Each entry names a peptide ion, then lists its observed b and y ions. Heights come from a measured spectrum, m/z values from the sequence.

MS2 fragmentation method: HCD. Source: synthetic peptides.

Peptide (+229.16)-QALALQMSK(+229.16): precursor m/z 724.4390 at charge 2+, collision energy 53
[358.229,100] [b_1+],[376.276,9] [y_1+],[429.266,71] [b_2+]
[463.308,8] [y_2+],[542.350,37] [b_3+],[594.348,3] [y_3+]
[613.387,20] [b_4+],[722.407,1] [y_4+],[726.471,4] [b_5+]

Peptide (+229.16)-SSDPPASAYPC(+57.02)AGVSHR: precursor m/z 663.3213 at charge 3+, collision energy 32
[175.119,16] [y_1+],[312.178,3] [y_2+],[317.202,3] [b_1+]
[393.687,2] [y_7++],[399.210,5] [y_3+],[404.234,4] [b_2+]
[442.214,11] [y_8++],[498.278,2] [y_4+],[519.261,100] [b_3+]
[523.745,1] [y_9++],[555.300,10] [y_5+],[616.314,37] [b_4+]
[626.337,16] [y_6+],[784.404,7] [b_6+],[786.368,20] [y_7+]
[871.436,9] [b_7+],[883.420,66] [y_8+],[942.473,13] [b_8+]
[1046.484,7] [y_9+],[1105.536,3] [b_9+],[1117.521,3] [y_10+]
[1204.553,2] [y_11+],[1275.590,1] [y_12+]

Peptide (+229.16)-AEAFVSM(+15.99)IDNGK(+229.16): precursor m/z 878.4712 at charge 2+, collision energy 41
[301.207,39] [b_1+],[376.276,37] [y_1+],[430.250,76] [b_2+]
[433.297,33] [y_2+],[501.287,92] [b_3+],[547.340,70] [y_3+]
[648.355,100] [b_4+],[662.367,28] [y_4+],[747.424,47] [b_5+]
[775.451,17] [y_5+],[834.456,31] [b_6+],[1009.519,4] [y_7+]

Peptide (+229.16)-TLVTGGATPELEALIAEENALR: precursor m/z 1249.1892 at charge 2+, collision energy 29
[175.119,15] [y_1+],[288.203,3] [y_2+],[331.218,25] [b_1+]
[359.240,3] [y_3+],[444.302,47] [b_2+],[473.283,17] [y_4+]
[543.370,81] [b_3+],[602.326,17] [y_5+],[644.418,43] [b_4+]
[701.440,20] [b_5+],[731.368,8] [y_6+],[735.894,1] [y_13++]
[758.461,19] [b_6+],[784.420,2] [y_14++],[802.405,24] [y_7+]
[829.498,50] [b_7+],[915.489,16] [y_8+],[930.546,96] [b_8+]
[1028.573,8] [y_9+],[1099.611,21] [y_10+],[1156.641,14] [b_10+]
[1228.653,13] [y_11+],[1269.725,9] [b_11+],[1341.737,18] [y_12+]
[1398.768,17] [b_12+],[1469.805,10] [b_13+],[1470.780,7] [y_13+]
[1567.833,100] [y_14+],[1582.889,15] [b_14+],[1668.880,36] [y_15+]
[1695.973,17] [b_15+],[1739.917,12] [y_16+],[1767.010,6] [b_16+]
[1796.939,17] [y_17+],[1853.960,39] [y_18+],[1896.053,7] [b_17+]
[1955.008,55] [y_19+]

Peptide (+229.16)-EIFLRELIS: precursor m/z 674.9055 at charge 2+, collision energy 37
[219.134,9] [y_2+],[359.213,52] [b_1+],[444.779,47] [b_5++]
[472.297,30] [b_2+],[495.803,20] [y_8++],[509.300,54] [b_6++]
[565.842,91] [b_7++],[617.362,11] [y_5+],[619.365,100] [b_3+]
[622.384,80] [b_8++],[730.446,12] [y_6+],[732.449,47] [b_4+]
[877.514,38] [y_7+],[990.598,68] [y_8+],[1130.677,19] [b_7+]

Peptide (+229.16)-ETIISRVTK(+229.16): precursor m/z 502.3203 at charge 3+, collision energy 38
[239.165,3] [y_2++],[359.213,30] [b_1+],[366.750,7] [y_4++]
[376.276,51] [y_1+],[410.266,7] [y_5++],[460.260,51] [b_2+]
[465.285,44] [b_6++],[466.808,8] [y_6++],[477.323,100] [y_2+]
[514.819,4] [b_7++],[523.350,11] [y_7++],[565.343,8] [b_8++]
[573.345,92] [b_3+],[573.874,47] [y_8++],[576.392,61] [y_3+]
[686.429,38] [b_4+],[773.461,9] [b_5+],[819.525,2] [y_5+]
[932.609,1] [y_6+],[1129.678,1] [b_8+]

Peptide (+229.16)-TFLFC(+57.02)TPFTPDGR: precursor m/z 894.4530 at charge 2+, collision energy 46
[175.119,17] [y_1+],[232.140,100] [y_2+],[331.218,51] [b_1+]
[347.167,2] [y_3+],[444.220,11] [y_4+],[478.286,51] [b_2+]
[545.268,3] [y_5+],[591.370,44] [b_3+],[738.439,18] [b_4+]
[789.389,7] [y_7+],[890.437,1] [y_8+],[898.469,7] [b_5+]
[999.517,2] [b_6+],[1050.467,1] [y_9+],[1197.536,1] [y_10+]

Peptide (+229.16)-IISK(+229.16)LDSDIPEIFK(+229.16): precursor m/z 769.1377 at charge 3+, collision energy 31
[343.254,10] [b_1+],[376.276,12] [y_1+],[431.765,16] [y_5++]
[450.818,3] [b_4++],[456.338,3] [b_2+],[507.360,4] [b_5++]
[523.344,11] [y_2+],[543.370,1] [b_3+],[564.873,58] [b_6++]
[608.389,3] [b_7++],[636.428,10] [y_3+],[665.903,100] [b_8++]
[703.392,1] [y_10++],[722.445,64] [b_9++],[765.471,4] [y_4+]
[770.971,4] [b_10++],[835.492,11] [b_11++],[862.524,54] [y_5+]
[882.021,1] [y_11++],[892.034,5] [b_12++],[925.537,6] [y_12++]
[965.569,4] [b_13++],[975.608,20] [y_6+],[982.079,9] [y_13++]
[1090.635,2] [y_7+],[1128.739,2] [b_6+],[1177.667,17] [y_8+]
[1292.694,3] [y_9+],[1330.798,6] [b_8+],[1405.778,2] [y_10+]
[1443.882,7] [b_9+]

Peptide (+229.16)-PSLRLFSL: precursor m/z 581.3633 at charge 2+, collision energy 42
[132.102,31] [y_1+],[219.134,63] [y_2+],[327.223,2] [b_1+]
[342.224,100] [b_4++],[366.202,6] [y_3+],[398.766,14] [b_5++]
[414.255,69] [b_2+],[472.300,24] [b_6++],[515.816,31] [b_7++]
[527.339,53] [b_3+],[635.388,12] [y_5+],[683.440,2] [b_4+]
[748.472,10] [y_6+],[835.504,14] [y_7+]

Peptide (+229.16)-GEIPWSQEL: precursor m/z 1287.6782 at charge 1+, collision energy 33
[261.145,1] [y_2+],[287.192,5] [b_1+],[389.203,2] [y_3+]
[416.234,87] [b_2+],[476.235,3] [y_4+],[529.318,100] [b_3+]
[626.371,13] [b_4+],[662.314,2] [y_5+],[759.367,27] [y_6+]
[812.450,19] [b_5+],[872.451,3] [y_7+],[899.482,14] [b_6+]
[1027.541,9] [b_7+],[1156.584,14] [b_8+]

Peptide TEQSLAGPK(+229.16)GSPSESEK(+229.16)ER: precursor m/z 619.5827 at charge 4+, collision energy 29
[175.119,5] [y_1+],[231.098,20] [b_2+],[331.213,2] [y_3++]
[359.156,7] [b_3+],[439.251,4] [y_5++],[446.188,6] [b_4+]
[595.814,13] [y_8++],[597.000,34] [y_12+++],[616.007,84] [y_13+++]
[639.686,100] [y_14+++],[667.841,9] [y_10++],[677.381,28] [y_15+++]
[706.392,66] [y_16+++],[749.078,60] [y_17+++],[792.092,3] [y_18+++]
[894.996,2] [y_12++],[923.507,2] [y_13++],[959.026,3] [y_14++]
[1190.621,2] [y_8+]

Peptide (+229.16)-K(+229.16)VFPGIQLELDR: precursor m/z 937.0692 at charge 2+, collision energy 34
[175.119,100] [y_1+],[290.146,7] [y_2+],[403.230,28] [y_3+]
[532.273,11] [y_4+],[550.865,24] [b_6++],[587.428,78] [b_1+]
[614.895,61] [b_7++],[645.357,7] [y_5+],[671.437,13] [b_8++]
[686.497,43] [b_2+],[735.958,20] [b_9++],[773.415,7] [y_6+]
[833.565,46] [b_3+],[850.013,11] [b_11++],[886.499,4] [y_7+]
[943.521,4] [y_8+],[987.639,15] [b_5+],[1040.573,48] [y_9+]
[1100.723,19] [b_6+],[1187.642,33] [y_10+],[1228.782,13] [b_7+]
[1286.710,37] [y_11+],[1341.866,4] [b_8+],[1470.908,9] [b_9+]
[1699.019,28] [b_11+]

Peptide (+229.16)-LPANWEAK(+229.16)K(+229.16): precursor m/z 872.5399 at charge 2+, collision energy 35
[343.254,100] [b_1+],[376.276,26] [y_1+],[440.307,4] [b_2+]
[511.344,7] [b_3+],[560.350,3] [y_5++],[617.371,7] [y_6++]
[625.387,9] [b_4+],[684.906,4] [b_8++],[701.416,74] [y_8++]
[733.534,17] [y_2+],[804.571,21] [y_3+],[811.466,4] [b_5+]
[933.613,13] [y_4+],[940.509,7] [b_6+],[1119.693,6] [y_5+]
[1233.736,5] [y_6+],[1368.804,3] [b_8+],[1401.825,41] [y_8+]

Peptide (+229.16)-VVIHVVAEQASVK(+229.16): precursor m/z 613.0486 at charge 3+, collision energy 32
[339.729,100] [b_4++],[376.276,51] [y_1+],[389.263,66] [b_5++]
[428.307,3] [b_2+],[438.797,41] [b_6++],[474.316,36] [b_7++]
[475.344,16] [y_2+],[538.837,39] [b_8++],[541.391,30] [b_3+]
[562.376,47] [y_3+],[602.866,32] [b_9++],[633.413,43] [y_4+]
[638.385,20] [b_10++],[678.450,20] [b_4+],[681.901,4] [b_11++]
[761.472,25] [y_5+],[777.518,10] [b_5+],[876.587,5] [b_6+]
[890.514,15] [y_6+],[961.552,19] [y_7+],[1060.620,8] [y_8+]